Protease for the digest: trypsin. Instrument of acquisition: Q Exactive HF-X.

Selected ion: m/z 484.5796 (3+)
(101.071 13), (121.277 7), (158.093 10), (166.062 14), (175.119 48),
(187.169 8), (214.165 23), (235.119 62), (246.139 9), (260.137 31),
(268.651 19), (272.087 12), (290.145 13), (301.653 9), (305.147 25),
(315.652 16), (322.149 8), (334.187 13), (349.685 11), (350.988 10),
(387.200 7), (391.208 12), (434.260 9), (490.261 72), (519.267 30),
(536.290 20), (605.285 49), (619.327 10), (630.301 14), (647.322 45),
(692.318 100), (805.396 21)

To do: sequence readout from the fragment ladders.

The neutral mass is 1450.717 Da for the 3+ precursor at m/z 484.5796.

y series, C-terminal end first, starting from the mass of water plus a proton (19.018):
y1 175.119: +156.101 = R
y2 290.145: +115.026 = D
y4 490.261: +200.116 = a gap that fits L/I + S, or T + V (order open)
y5 605.285: +115.024 = D
y6 692.318: +87.033 = S
y7 805.396: +113.078 = L/I
MH+ minus the last y ion: 646.33 = an open gap

b ladder, read from the N-terminal end, beginning with a proton (1.007):
b2 235.119: +234.112 = a gap that fits A + Y, or F + S, or H + P (order open)
b3 334.187: +99.068 = V
b4 391.208: +57.021 = G
b5 519.267: +128.059 = Q
b6 647.322: +128.055 = Q

Putting the steps together: (234.112 Da)VGQQLSD(200.116 Da)DR. This is not a full sequence. Each L may be isoleucine.

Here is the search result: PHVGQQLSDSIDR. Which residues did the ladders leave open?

PH weighs 234.112, for the gap of 234.112.
SI weighs 200.116, for the gap of 200.116.
The peptide's calculated mass is 1450.716 Da.

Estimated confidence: 99%
Labelled peaks: 101.071 imm Q, 158.093 y1-NH3, 175.119 y1, 235.119 b2, 260.137 b5^2+, 290.145 y2, 315.652 b6-NH3^2+, 334.187 b3, 391.208 b4, 490.261 y4, 519.267 b5, 605.285 y5, 619.327 a6, 630.301 b6-NH3, 647.322 b6, 692.318 y6, 805.396 y7